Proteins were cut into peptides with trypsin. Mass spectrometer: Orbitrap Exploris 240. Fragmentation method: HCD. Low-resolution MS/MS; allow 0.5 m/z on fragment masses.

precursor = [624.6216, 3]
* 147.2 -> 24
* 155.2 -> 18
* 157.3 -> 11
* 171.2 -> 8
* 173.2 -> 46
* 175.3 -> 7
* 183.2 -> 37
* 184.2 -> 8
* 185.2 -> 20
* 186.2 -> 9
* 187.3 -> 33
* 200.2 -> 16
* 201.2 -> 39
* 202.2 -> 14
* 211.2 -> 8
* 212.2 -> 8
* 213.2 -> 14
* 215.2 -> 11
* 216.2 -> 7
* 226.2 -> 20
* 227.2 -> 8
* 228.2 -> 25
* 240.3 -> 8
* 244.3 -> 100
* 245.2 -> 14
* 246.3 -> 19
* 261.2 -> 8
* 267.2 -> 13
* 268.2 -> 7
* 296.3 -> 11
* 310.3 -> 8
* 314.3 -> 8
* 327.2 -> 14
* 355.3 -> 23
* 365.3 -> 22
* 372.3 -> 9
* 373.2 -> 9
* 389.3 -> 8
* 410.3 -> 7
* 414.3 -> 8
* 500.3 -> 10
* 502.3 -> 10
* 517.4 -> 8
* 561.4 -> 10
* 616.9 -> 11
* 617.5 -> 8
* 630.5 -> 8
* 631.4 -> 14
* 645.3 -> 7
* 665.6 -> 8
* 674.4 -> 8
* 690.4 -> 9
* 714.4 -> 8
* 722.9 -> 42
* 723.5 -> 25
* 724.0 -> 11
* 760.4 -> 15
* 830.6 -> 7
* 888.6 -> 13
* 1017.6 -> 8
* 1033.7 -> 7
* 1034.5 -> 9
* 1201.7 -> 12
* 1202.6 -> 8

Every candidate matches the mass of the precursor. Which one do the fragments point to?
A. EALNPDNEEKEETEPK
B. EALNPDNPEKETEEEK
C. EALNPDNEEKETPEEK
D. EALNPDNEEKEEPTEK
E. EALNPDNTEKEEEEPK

Option E.

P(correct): 0.99
Ion assignments: y2 244.3, a2 173.2, y12 2+ 722.9, b2 201.2, b2-H2O 183.2, y3 2+ 187.3, y1 147.2, y3-H2O 355.3, y2-H2O 226.2, y6 760.4, y5 631.4, y7 888.6, b3-H2O 296.3, y10 2+ 616.9, y8-H2O 2+ 500.3, y4 502.3, y3 373.2, y11-H2O 2+ 665.6, y8 1017.6, y11 2+ 674.4, b3 314.3, b4-H2O 410.3